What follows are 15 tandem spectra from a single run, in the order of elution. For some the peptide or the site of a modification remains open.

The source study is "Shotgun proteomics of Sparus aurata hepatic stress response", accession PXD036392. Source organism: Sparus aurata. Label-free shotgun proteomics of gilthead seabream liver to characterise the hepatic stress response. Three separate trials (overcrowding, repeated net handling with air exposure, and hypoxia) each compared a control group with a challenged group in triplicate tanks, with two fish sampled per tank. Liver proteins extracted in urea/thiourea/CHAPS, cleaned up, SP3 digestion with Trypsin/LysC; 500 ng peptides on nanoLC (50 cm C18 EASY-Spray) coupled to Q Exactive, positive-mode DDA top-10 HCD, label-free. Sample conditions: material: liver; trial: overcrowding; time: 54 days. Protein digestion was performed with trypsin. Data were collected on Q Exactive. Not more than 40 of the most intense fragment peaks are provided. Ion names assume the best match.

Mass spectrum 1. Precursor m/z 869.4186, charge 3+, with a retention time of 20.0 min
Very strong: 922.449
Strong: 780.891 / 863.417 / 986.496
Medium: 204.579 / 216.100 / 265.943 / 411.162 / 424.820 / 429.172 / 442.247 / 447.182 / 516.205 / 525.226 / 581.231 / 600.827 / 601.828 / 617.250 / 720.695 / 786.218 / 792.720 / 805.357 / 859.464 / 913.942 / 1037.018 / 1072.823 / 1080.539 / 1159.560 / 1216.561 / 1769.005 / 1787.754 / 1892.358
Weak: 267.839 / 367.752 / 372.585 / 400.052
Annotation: y8 (859.464), y12 2+ (600.827), y16 2+ (780.891), y19 2+ +PAD (922.449), y20 2+ +K (986.496), y21 2+ +T (1037.018), y22 2+ +S (1080.539), b6 (447.182), b26 2+ (1159.560), b27 2+ +N (1216.561), y19-NH3 2+ (913.942), b6-H2O (429.172), b7-H2O (516.205), b8-H2O (617.250), prec-H2O 3+ (863.417), internal-GGT (216.100)
Peptide: GSSGGTSTKPADSGSEAGGRPATSTLNR
Posterior probability: 90%
Elemental formula: C102H172N36O44
Neutral mass: 2605.234 Da
Stretches of unproven order: G1-T6, P10-D12, S13-E16, A17-R20, P21-L26

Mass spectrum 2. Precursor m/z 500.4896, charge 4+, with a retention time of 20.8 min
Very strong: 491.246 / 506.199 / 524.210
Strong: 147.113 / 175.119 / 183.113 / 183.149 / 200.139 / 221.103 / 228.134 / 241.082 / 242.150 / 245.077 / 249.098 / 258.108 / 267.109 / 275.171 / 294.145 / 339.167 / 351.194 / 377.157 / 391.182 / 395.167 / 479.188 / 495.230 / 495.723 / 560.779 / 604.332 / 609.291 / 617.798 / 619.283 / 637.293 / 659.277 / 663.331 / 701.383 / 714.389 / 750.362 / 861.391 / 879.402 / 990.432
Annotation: y3 +KED (391.182), y6 +GSK (663.331), y7 +S (750.362), y11 2+ (617.798), b2 +EH (267.109), b3 +Q (395.167), b4 +E (524.210), b5 +L (637.293), b7 +QN (879.402), y2-H2O (245.077), y9-NH3 (990.432), y9-H2O 2+ (495.230), y9-NH3 2+ (495.723), y11-NH3 2+ (609.291), b2-H2O (249.098), b3-H2O (377.157), b4-H2O (506.199), b5-H2O (619.283), b7-H2O (861.391), internal-NL-CO (200.139), internal-NL (228.134), internal-LQ (242.150), internal-QE (258.108)
Peptide: EHQELQNLQESGSKKED
Posterior probability: 99%
Elemental formula: C81H131N25O34
Neutral mass: 1997.929 Da
Stretches of unproven order: E1-H2, L8-E10, G12-K14, K15-D17

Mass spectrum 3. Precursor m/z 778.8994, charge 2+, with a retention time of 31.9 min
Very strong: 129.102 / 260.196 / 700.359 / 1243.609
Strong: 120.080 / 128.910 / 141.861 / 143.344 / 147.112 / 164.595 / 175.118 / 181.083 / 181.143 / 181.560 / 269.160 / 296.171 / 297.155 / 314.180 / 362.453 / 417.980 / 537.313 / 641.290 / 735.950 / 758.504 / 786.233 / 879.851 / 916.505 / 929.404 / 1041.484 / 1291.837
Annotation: y1 +K (147.112), y2 +L (260.196), y8 (916.505), y11 +PDD (1243.609), b3 +KAN (314.180), b6 +PDD (641.290), b10 (1041.484), y1-H2O (129.102), b3-H2O (296.171), b3-NH3 (297.155)
Peptide: KANPDDGTELQQLK
Posterior probability: 90%
Elemental formula: C65H109N19O25
Neutral mass: 1555.784 Da
Stretches of unproven order: K1-N3, P4-D6, G7-L10

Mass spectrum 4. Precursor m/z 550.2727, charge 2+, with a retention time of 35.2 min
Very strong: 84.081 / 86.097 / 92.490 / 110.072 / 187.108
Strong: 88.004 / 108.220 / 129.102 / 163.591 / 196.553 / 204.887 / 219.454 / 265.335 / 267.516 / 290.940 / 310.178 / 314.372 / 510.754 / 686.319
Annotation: y6 (686.319), b2 +SV (187.108), y1-H2O (129.102), immonium K-NH3 (84.081), immonium L/I (86.097), immonium H (110.072)
Peptide: SVNISEHGEK
Posterior probability: 60%
Neutral mass: 1098.531 Da

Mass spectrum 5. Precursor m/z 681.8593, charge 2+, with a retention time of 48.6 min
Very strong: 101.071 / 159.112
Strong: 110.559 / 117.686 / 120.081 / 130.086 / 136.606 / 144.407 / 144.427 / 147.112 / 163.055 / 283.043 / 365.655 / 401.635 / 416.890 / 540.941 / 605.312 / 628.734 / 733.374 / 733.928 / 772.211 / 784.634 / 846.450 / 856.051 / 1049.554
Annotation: y1 +K (147.112), y5 (605.312), y6 +Q (733.374), y7 +L (846.450), y1-NH3 (130.086), a2 (159.112), immonium Q (101.071)
Peptide: SVQTTLQTDEIK
Posterior probability: 90%
Elemental formula: C57H99N15O23
Neutral mass: 1361.704 Da
Stretches of unproven order: S1-T5, T8-I11

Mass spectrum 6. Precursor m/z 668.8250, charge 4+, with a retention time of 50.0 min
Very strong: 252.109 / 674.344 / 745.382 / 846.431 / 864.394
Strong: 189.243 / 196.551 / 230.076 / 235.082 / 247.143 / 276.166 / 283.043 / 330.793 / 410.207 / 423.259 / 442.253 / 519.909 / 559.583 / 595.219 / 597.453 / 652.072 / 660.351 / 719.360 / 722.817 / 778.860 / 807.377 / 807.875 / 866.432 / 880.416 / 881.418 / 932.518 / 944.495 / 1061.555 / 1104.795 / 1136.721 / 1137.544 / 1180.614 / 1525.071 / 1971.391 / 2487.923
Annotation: y7 (674.344), y8 +A (745.382), y9 +T (846.431), b2 +NH (252.109), b15 2+ (778.860), b16 2+ +G (807.377), b17 2+ +N (864.394), b2-NH3 (235.082), b16 2+ 13C (807.875)
Peptide: NHGGPTDAERHVGDLGNVTAGADNVAK
Posterior probability: 90%
Elemental formula: C109H174N38O41
Neutral mass: 2671.271 Da
Stretches of unproven order: N1-H2, G3-L15, G21-K27

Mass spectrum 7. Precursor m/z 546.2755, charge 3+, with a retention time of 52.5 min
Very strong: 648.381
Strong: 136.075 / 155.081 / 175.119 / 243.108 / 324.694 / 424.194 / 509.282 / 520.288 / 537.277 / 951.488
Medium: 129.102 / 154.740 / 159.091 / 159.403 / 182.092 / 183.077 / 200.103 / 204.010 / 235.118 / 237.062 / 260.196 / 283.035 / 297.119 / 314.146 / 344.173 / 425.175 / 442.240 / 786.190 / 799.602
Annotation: y5 (648.381), y5 2+ (324.694), y8 +STD (951.488), b2 +QA (200.103), b3 +N (314.146), y1-H2O (129.102), b2-H2O (182.092), b2-NH3 (183.077), b3-NH3 (297.119), b4-H2O (424.194), b4-NH3 (425.175), b5-H2O (537.277), internal-NQ (243.108)
Peptide: QANQLMSTDPTRFK
Posterior probability: 90%
Elemental formula: C69H113N21O23S
Neutral mass: 1635.805 Da
Stretches of unproven order: Q1-A2, Q4-M6, S7-D9, P10-K14

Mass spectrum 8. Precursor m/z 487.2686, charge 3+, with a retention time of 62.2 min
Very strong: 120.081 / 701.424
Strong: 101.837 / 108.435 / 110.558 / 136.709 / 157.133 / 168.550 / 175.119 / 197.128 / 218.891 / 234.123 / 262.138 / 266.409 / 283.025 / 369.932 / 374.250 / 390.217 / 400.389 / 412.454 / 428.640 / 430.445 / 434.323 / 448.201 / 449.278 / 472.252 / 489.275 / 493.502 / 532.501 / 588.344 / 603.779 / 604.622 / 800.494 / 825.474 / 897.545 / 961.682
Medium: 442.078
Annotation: y1 +R (175.119), y3 +AK (374.250), y4 +D (489.275), y5 +V (588.344), y6 +I (701.424), y7 +V (800.494), y8 +P (897.545), y8 2+ (449.278), y4-NH3 (472.252), a2 (234.123), internal-PV (197.128), immonium F (120.081)
Peptide: NFVDSPVIVDAKR
Posterior probability: 99%
Elemental formula: C65H106N18O20
Neutral mass: 1458.784 Da
Stretches of unproven order: N1-S5, A11-K12

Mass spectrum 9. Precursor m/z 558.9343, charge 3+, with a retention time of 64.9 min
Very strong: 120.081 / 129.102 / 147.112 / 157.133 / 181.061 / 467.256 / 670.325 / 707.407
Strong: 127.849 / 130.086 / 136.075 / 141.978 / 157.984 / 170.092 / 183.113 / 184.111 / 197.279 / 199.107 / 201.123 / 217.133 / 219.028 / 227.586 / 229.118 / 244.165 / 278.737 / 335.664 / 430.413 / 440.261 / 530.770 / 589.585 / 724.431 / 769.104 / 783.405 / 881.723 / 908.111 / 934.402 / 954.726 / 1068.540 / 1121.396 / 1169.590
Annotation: y5 (670.325), y5 2+ (335.664), y6 +I (783.405), y9 +DAV (1068.540), y10 +T (1169.590), immonium F (120.081)
Peptide: NM[+15.9949]PFTDAVIHETQR
Posterior probability: 90%
Elemental formula: C71H111N21O24S
Neutral mass: 1673.781 Da
Stretches of unproven order: N1-F4, D6-V8, H10-R14

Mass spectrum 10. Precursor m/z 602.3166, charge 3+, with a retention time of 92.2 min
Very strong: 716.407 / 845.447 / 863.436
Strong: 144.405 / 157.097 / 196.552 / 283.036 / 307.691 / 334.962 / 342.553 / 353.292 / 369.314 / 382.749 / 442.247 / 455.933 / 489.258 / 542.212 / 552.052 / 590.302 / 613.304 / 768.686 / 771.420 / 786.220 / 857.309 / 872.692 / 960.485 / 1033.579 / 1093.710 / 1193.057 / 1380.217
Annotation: y3 +WQR (489.258), y4 +T (590.302), y7 +SSV (863.436), y8 +P (960.485), b6 (716.407), b7 +E (845.447)
Peptide: FARLDIEPSSVTWQR
Posterior probability: 90%
Elemental formula: C81H125N23O24
Neutral mass: 1803.928 Da
Stretches of unproven order: F1-I6, S9-V11, W13-R15

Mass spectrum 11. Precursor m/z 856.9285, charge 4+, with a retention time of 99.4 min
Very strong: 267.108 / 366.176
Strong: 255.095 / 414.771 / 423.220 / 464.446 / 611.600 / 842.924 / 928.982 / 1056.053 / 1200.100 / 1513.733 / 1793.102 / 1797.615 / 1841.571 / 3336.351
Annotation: y9 2+ (423.220), y19 2+ (928.982), b2 +[+42.0106]-SH (267.108), b3 +V (366.176)
Peptide: [+42.0106]-SHVVVDNPHGLDQQLAVLDLNSADGQGGGTGRR
Posterior probability: 60%
Neutral mass: 3423.685 Da

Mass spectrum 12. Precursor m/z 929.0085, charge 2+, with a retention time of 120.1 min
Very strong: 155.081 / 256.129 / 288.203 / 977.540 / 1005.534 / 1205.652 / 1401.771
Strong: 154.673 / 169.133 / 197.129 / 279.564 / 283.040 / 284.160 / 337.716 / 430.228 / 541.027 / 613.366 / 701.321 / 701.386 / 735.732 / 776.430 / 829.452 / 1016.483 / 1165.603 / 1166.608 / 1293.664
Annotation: y2 +LR (288.203), y5 +PID (613.366), y6 +Y (776.430), y8 +TQ (1005.534), y10 +SI (1205.652), y12 +PV (1401.771), y12 2+ (701.386), internal-PGT (256.129), internal-PVS (284.160), internal-SITQ (430.228)
Peptide: SLPGTPVSITQYPIDLR
Posterior probability: 90%
Elemental formula: C84H137N21O26
Neutral mass: 1856.002 Da
Stretches of unproven order: S1-T5, P6-V7, S8-I9, T10-Q11, P13-D15, L16-R17

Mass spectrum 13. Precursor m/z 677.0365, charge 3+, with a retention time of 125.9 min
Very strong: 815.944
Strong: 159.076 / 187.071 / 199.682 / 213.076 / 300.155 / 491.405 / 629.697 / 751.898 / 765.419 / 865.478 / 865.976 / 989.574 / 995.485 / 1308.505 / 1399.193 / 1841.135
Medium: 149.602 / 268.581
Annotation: y12 2+ (765.419), y13 2+ +T (815.944), y14 2+ +V (865.478), b2 +DA (187.071), b3 +L (300.155), a2 (159.076), y14 2+ 13C (865.976)
Peptide: DALVTSIQEELRELREK
Posterior probability: 90%
Elemental formula: C86H149N25O31
Neutral mass: 2028.088 Da
Stretches of unproven order: D1-A2, S6-K17

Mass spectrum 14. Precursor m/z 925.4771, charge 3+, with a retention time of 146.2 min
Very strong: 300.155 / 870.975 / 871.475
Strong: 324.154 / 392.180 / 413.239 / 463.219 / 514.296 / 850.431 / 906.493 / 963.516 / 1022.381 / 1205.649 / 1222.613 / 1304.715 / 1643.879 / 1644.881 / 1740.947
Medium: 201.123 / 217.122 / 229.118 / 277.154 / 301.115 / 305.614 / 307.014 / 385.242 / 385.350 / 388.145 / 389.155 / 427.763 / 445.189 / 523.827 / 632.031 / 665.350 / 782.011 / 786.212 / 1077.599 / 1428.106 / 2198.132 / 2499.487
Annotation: y7 (850.431), y8 +L (963.516), y10 +EI (1205.649), y11 +V (1304.715), y14 +PEL (1643.879), y15 +P (1740.947), y15 2+ (870.975), y16 2+ +A (906.493), b3 +ALD (300.155), b4 +L (413.239), a4 (385.242), internal-LS (201.123), internal-LD (229.118), internal-LY (277.154), internal-DNA (301.115), internal-PPE (324.154), internal-SDNA (388.145), internal-DLY (392.180), internal-LSED (445.189), internal-PPELVE (665.350), y15 2+ 13C (871.475), y14 13C (1644.881)
Peptide: ALDLYSDNAAPPELVEILSEDIMKK
Posterior probability: 90%
Elemental formula: C123H200N28O42S
Neutral mass: 2773.409 Da
Stretches of unproven order: A1-D3, Y5-A9, P12-L14, E16-I17, S19-K25

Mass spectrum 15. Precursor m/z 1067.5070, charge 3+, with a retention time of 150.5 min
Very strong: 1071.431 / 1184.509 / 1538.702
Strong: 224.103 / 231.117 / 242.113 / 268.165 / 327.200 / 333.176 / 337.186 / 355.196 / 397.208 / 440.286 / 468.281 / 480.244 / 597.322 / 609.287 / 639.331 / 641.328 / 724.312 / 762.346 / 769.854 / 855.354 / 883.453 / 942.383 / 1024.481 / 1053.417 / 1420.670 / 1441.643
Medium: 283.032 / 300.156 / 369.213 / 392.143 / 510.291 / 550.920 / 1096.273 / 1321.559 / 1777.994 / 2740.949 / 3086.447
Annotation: y3 +DAK (333.176), y4 +F (480.244), y5 +E (609.287), y6 +D (724.312), y7 +M (855.354), y8 +S (942.383), y9 +E (1071.431), y10 +I (1184.509), y13 +GSL (1441.643), y14 +P (1538.702), y14 2+ (769.854), b2 +VM (231.117), b9 (1024.481), b13 (1420.670), y9-H2O (1053.417), b7-H2O (762.346), internal-PGS-H2O (224.103), internal-PGS (242.113), internal-PLG (268.165), internal-LGE (300.156), internal-PGSL (355.196), internal-DEF (392.143), internal-PLGE (397.208), internal-PGSLI (468.281), internal-PLGEL (510.291), internal-PGSLIE (597.322), internal-PLGELE (639.331), internal-PFPLGE (641.328)
Peptide: VMLGTDYPFPLGELEPGSLIESMDEFDAK
Posterior probability: 90%
Elemental formula: C144H218N30O48S2
Neutral mass: 3199.499 Da
Stretches of unproven order: V1-M2, L3-F9, P10-E13, L14-E15, G17-L19, D27-K29